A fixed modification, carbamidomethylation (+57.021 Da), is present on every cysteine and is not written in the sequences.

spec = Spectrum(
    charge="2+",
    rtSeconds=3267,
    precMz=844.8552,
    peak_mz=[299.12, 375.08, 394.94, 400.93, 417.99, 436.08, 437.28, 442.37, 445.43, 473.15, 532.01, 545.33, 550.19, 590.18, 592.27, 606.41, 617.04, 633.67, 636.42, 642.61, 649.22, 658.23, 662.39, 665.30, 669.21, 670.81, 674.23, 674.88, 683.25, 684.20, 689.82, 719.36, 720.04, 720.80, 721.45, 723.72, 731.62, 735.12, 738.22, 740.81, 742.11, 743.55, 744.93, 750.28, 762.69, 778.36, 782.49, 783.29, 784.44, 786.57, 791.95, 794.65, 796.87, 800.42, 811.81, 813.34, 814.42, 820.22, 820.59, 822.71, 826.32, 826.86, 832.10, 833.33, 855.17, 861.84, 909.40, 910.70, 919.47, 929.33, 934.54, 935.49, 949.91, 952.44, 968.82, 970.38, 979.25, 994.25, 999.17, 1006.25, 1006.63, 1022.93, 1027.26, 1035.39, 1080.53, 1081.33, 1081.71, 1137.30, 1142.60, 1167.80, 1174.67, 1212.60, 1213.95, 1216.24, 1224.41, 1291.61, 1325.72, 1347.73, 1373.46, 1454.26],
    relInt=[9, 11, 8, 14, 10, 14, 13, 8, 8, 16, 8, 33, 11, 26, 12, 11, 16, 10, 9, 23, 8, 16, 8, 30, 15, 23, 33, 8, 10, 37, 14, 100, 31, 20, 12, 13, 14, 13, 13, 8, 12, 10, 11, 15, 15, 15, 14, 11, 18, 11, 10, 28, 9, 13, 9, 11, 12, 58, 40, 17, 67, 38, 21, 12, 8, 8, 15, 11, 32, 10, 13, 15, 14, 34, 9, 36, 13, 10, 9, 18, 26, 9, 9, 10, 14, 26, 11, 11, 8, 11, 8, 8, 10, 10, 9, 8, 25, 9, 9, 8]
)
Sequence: AYETSMSVTPADECK (confident, 99%)
Modifications: only the fixed ones
Precursor error: -6.6 ppm
Intensity explained: 22%
Backbone bonds with an ion: 7 of 14
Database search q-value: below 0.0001
Source protein: PX domain-containing protein (AB1Y20_023357, A0AB34JDM4)
Organism: Prymnesium parvum
Order taken from the database: A1-E3, S5-M6, P10-D12, E13-K15
Fragment assignments:
436.08  y3
665.30  b6-H2O
683.25  b6
719.36  y6
820.22  y7
919.47  y8
952.44  b9-H2O
970.38  b9
1006.63  y9
1224.41  y11
1325.72  y12

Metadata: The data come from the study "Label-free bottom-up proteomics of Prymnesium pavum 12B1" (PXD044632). The sample comes from Prymnesium parvum. Recorded for this sample: strain: 12B1; material: lyophilized cell pellet; extract: tryptic peptides (urea/SDS lysate). The digest was prepared with trypsin. The instrument in this experiment was Orbitrap Fusion; ions were fragmented by CID. Fragment tolerance: 0.5 m/z.